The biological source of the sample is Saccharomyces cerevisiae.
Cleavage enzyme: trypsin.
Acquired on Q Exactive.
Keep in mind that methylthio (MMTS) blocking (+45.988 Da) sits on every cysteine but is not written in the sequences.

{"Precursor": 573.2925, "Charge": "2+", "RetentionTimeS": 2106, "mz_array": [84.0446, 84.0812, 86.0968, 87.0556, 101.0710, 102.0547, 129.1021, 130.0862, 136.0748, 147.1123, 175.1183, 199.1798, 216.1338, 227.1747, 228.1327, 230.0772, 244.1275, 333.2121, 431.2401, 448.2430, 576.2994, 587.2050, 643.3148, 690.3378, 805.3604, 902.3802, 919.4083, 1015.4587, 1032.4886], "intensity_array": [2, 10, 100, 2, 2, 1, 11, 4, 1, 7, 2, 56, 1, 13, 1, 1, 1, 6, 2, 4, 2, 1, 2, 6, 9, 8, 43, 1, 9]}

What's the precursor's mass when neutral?
That works out to 1144.570 Da: (m/z − 1.00728) × 2.

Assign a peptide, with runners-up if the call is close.
IINDNQDSVK
Estimated probability: 0.99

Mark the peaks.
84.0446 immonium Q-NH3, 84.0812 immonium K-NH3, 86.0968 immonium L/I, 87.0556 immonium N, 101.0710 immonium Q, 129.1021 y1-H2O, 130.0862 y1-NH3, 147.1123 y1, 199.1798 a2, 227.1747 b2, 228.1327 internal IN, 230.0772 internal ND, 333.2121 y3, 448.2430 y4, 576.2994 y5, 690.3378 y6, 805.3604 y7, 902.3802 y8-NH3, 919.4083 y8, 1015.4587 y9-NH3, 1032.4886 y9

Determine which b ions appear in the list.
b2.